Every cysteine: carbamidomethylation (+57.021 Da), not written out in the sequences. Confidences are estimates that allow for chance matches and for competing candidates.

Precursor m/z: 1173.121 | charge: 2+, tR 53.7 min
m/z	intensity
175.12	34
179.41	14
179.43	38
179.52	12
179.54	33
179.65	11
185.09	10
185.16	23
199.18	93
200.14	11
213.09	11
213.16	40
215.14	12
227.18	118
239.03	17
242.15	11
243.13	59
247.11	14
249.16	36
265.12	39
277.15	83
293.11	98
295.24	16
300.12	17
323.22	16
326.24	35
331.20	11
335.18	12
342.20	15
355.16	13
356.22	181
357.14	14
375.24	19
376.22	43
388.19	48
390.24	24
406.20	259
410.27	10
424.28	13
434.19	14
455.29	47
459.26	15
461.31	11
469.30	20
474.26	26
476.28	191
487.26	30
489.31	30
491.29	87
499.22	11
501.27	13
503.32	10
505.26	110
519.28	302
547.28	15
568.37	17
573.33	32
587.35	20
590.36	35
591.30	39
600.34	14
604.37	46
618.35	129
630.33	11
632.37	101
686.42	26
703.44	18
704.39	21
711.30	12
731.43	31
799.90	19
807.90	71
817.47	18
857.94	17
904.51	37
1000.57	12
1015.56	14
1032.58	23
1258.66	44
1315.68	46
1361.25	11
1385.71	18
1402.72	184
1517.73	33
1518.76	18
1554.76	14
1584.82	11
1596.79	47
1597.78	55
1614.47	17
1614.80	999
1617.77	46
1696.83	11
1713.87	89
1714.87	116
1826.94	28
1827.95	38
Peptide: IIEYLVPDSGPEQSLLDTSLR - confident, 99%
Modified residues: none; Chemical formula: C104H169N25O36; Bond coverage: 17 of 20; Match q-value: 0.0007; Neutral mass: 2344.227 Da; Residues whose order the peaks leave open: P11-E12, S19-L20
Identified fragments:
175.12	y1
375.24	y3
476.28	y4
591.30	y5
704.39	y6
817.47	y7
904.51	y8
1032.58	y9
1258.66	y11
1315.68	y12
1402.72	y13
1517.73	y14
1614.80	y15
807.90	y15++
1713.87	y16
1826.94	y17
227.18	b2
356.22	b3
519.28	b4
632.37	b5
731.43	b6
459.26	y4-NH3
1596.79	y15-H2O
1597.78	y15-NH3
1696.83	y16-NH3
501.27	b4-H2O
199.18	a2
491.29	a4
604.37	a5
703.44	a6
185.09	PD-CO internal
185.16	LV-CO internal
213.09	PD internal
213.16	LV internal
215.14	IE-CO internal
243.13	IE internal
249.16	YL-CO internal
265.12	EY-CO internal
277.15	YL internal
293.11	EY internal
300.12	PDS internal
342.20	LLD internal
355.16	PEQ internal
357.14	PDSG internal
376.22	YLV internal
388.19	IEY-H2O internal
406.20	IEY internal
505.26	EYLV internal
1714.87	y16 13C
1827.95	y17 13C

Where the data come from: Sample conditions: genotype: wild type; material: liver. Protease for the digest: trypsin. The data were collected using HCD fragmentation.